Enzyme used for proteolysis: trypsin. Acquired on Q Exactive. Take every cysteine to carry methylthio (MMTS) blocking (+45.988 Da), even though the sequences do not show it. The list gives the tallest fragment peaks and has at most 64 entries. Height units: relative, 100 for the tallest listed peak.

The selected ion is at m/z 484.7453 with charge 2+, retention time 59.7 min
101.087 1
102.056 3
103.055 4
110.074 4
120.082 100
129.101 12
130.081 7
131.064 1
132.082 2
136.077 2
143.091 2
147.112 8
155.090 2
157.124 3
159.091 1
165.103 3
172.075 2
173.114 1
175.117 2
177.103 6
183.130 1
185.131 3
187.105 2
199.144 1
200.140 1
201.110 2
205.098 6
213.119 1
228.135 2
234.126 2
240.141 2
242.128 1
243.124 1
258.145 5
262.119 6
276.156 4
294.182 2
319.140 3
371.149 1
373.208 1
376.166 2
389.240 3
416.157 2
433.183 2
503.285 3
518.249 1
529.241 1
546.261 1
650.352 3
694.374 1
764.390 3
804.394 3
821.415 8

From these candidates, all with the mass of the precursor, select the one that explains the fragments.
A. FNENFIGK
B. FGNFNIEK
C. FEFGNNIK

Option B. Count of matched b and y ions: 3 for A, 9 for B and 2 for C.

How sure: secure, 99%
Labelled peaks: 120.08 -> immonium F, 129.10 -> y1-H2O, 147.11 -> y1, 821.42 -> y7, 262.12 -> NF internal, 177.10 -> a2, 205.10 -> b2, 258.15 -> y2-H2O, 276.16 -> y2, 650.35 -> y5, 389.24 -> y3, 102.06 -> immonium E, 503.29 -> y4, 319.14 -> b3, 804.39 -> y7-NH3, 764.39 -> y6, 433.18 -> GNFN internal, 234.13 -> NF-CO internal, 228.14 -> NI internal, 200.14 -> NI-CO internal